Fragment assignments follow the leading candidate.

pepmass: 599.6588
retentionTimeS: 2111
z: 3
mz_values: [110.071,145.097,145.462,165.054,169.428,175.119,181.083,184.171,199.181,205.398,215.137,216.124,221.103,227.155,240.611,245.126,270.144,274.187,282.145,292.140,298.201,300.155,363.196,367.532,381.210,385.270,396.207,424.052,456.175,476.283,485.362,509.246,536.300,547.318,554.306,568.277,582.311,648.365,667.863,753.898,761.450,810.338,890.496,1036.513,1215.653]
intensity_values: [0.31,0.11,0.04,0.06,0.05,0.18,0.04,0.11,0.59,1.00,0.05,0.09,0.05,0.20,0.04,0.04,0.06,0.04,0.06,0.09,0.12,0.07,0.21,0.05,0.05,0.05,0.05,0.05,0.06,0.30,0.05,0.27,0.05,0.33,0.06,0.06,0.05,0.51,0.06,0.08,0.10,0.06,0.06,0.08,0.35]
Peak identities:
| m/z | ion |
|---|---|
| 175.119 | y1 |
| 363.196 | y3 |
| 476.283 | y4 |
| 547.318 | y5 |
| 648.365 | y6 |
| 761.450 | y7 |
| 890.496 | y8 |
| 1215.653 | y11 |
| 582.311 | b5 |
| 1036.513 | b9 |
| 245.126 | y2-NH3 |
| 667.863 | y12-H2O++ |
| 199.181 | a2 |
| 215.137 | IT internal |
| 110.071 | imm H |
Likeliest peptide: LLAM(ox)HPEVEITAITSR (prob. 0.99)
PTMs: oxidation on M4; Molecular formula: C78H133N21O25S; Calculated mass: 1795.9502 Da; Protein: Putative [LysW]-L-2-aminoadipate/[LysW]-L-glutamate phosphate reductase (lysY, Q8U0B6); Protein positions: 20-35

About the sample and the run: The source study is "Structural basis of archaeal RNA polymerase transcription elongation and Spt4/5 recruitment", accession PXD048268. Taxonomy: Pyrococcus furiosus. Sample conditions: strain: HisOnly; material: His-tag affinity eluate from cell lysate; genotype: plasmid expressing 6xHis-tag only; treatment: pulldown bait: His-tag only (control); time: 12 hours growth; medium: half-strength SME with yeast extract, peptone, pyruvate; setting: 95 °C, anaerobic. The proteins had been digested by trypsin. Data were collected on Q Exactive HF.